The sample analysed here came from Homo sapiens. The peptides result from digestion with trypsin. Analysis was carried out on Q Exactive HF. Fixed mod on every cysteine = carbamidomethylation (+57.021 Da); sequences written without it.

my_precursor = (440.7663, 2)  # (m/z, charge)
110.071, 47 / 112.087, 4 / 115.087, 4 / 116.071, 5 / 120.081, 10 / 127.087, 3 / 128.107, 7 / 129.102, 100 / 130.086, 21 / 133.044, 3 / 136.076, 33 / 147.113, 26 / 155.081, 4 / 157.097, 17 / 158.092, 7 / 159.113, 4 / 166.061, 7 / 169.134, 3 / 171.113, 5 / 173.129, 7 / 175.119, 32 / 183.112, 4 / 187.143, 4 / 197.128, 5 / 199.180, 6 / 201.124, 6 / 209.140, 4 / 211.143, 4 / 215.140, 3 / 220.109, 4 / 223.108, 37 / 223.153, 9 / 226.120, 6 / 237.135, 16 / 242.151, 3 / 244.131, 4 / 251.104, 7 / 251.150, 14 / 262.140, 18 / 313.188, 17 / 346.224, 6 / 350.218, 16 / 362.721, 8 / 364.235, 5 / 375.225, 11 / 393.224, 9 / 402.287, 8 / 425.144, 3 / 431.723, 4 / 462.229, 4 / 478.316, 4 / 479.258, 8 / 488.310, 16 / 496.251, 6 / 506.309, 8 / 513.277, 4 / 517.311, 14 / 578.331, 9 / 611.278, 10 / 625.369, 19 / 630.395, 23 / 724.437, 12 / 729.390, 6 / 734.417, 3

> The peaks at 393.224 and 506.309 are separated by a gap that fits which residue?
The gap is 113.085, which matches leucine or isoleucine (L/I), residue mass 113.084.

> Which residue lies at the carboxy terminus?
Lysine, i.e. K.

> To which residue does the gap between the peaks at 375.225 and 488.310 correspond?
The spacing comes out at 113.085. That corresponds to leucine or isoleucine (L/I), residue mass 113.084.

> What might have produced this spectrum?
GVVHLIDK
Estimated confidence: 0.99

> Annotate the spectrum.
147.11 [y1] | 262.14 [y2] | 375.23 [y3] | 488.31 [y4] | 625.37 [y5] | 313.19 [y5 2+] | 724.44 [y6] | 362.72 [y6 2+] | 157.10 [b2] | 393.22 [b4] | 506.31 [b5] | 734.42 [b7] | 130.09 [y1-NH3] | 244.13 [y2-H2O] | 129.10 [a2] | 478.32 [a5] | 209.14 [int(VH-CO)] | 237.14 [int(VH)] | 251.15 [int(HL)] | 350.22 [int(VHL)] | 364.24 [int(HLI)] | 479.26 [int(HLID)] | 110.07 [imm(H)]

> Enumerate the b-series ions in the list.
b2, b4, b5 and b7.

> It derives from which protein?
Transforming growth factor-beta-induced protein ig-h3 (TGFBI, Q15582), residues 227 to 234.